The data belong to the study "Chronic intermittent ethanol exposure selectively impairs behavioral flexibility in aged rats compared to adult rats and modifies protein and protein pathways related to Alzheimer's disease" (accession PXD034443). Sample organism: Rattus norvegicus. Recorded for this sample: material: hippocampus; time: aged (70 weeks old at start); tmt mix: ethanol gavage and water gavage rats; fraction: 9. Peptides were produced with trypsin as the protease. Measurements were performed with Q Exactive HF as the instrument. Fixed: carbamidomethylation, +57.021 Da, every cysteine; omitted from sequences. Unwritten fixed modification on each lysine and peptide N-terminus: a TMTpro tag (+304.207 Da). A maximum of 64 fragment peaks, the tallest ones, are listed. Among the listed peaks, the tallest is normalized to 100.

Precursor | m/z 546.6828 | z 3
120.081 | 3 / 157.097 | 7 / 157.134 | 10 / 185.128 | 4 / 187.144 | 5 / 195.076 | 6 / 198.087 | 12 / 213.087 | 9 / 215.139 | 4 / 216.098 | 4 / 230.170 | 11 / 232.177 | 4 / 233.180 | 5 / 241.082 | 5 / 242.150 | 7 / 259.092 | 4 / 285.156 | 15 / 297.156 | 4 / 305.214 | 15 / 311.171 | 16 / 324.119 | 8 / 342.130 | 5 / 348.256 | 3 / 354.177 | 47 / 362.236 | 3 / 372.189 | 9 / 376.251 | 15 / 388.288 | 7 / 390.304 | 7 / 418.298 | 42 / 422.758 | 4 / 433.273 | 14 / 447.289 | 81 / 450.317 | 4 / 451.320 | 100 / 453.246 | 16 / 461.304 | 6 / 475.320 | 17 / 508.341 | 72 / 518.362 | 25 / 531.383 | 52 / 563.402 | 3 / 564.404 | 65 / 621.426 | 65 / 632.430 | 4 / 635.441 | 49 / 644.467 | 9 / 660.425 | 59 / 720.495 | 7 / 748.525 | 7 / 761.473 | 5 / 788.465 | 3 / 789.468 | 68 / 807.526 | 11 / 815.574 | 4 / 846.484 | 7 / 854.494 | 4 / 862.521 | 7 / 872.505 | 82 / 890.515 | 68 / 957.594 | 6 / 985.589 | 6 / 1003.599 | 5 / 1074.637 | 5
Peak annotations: 157.134 = LA-CO internal, 185.128 = LA internal, 187.144 = TL-CO internal, 215.139 = TL internal, 241.082 = EE-H2O internal, 259.092 = EE internal, 305.214 = whole tag, 390.304 = a1, 418.298 = b1, 451.320 = y1, 531.383 = b2, 564.404 = y2, 632.430 = a3, 635.441 = y3, 660.425 = b3, 748.525 = y4, 761.473 = a4, 789.468 = b4, 862.521 = a5, 872.505 = b5-H2O, 890.515 = b5, 985.589 = b6-H2O, 1003.599 = b6, 1074.637 = b7
Putative peptide: IIEETLALK
Match confidence: 99%
Runners-up: nothing close
PTMs: only the fixed ones
Calculated monoisotopic mass: 1637.0261 Da
Mass error: +0.3 ppm
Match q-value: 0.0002
Observed mass: 1637.027 Da